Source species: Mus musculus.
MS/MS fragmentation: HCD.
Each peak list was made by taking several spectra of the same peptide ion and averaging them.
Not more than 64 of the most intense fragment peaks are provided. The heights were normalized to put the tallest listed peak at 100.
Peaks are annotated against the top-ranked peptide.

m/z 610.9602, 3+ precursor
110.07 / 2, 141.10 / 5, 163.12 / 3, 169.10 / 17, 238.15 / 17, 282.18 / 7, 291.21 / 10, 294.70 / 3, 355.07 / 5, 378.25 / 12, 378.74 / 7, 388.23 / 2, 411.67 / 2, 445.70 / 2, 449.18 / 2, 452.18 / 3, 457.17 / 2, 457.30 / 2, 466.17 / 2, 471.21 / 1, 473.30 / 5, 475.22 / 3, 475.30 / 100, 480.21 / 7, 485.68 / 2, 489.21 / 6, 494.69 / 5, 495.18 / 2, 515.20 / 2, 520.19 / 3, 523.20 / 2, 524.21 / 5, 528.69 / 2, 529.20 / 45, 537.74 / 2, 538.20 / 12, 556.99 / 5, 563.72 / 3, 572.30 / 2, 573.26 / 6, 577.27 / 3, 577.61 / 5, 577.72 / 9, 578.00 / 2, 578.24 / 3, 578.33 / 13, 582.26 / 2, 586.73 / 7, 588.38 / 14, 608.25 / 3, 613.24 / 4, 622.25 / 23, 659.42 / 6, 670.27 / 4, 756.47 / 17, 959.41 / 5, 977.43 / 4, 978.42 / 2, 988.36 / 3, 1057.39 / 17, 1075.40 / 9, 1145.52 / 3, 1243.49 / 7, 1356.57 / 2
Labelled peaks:
- y1, 291.21
- y2, 378.25
- y3, 475.30
- y3²⁺, 238.15
- y4, 588.38
- y4²⁺, 294.70
- y5, 659.42
- y6, 756.47
- y6²⁺, 378.74
- b4, 670.27
- b7, 988.36
- b7²⁺, 494.69
- b8, 1075.40
- b8²⁺, 538.20
- b9²⁺, 586.73
- b10, 1243.49
- b10²⁺, 622.25
- b11, 1356.57
- b6-H2O²⁺, 457.17
- b7-H3PO4²⁺, 445.70
- b7-H2O²⁺, 485.68
- b8-H3PO4, 977.43
- b8-H2O, 1057.39
- b8-H3PO4²⁺, 489.21
- b8-H2O²⁺, 529.20
- b9-H3PO4²⁺, 537.74
- b9-H2O²⁺, 577.72
- b10-H3PO4, 1145.52
- b10-H3PO4²⁺, 573.26
- b10-H2O²⁺, 613.24
- int(PA-CO), 141.10
- int(PA), 169.10
- int(PAL), 282.18
- b7²⁺ 13C, 495.18
- b8-H3PO4 13C, 978.42
Best hit: (+144.10)-RSS(+79.97)DTC(+57.02)GSPALPSK(+144.10)
How sure: 0.75
Lower-ranked matches: (+144.10)-RS(+79.97)SDTC(+57.02)GSPALPSK(+144.10) (0.15)
These differ only in where the modification sits.
Protein: Amyloid beta A4 precursor protein-binding family B member 1-interacting protein (Apbb1ip, Q8R5A3)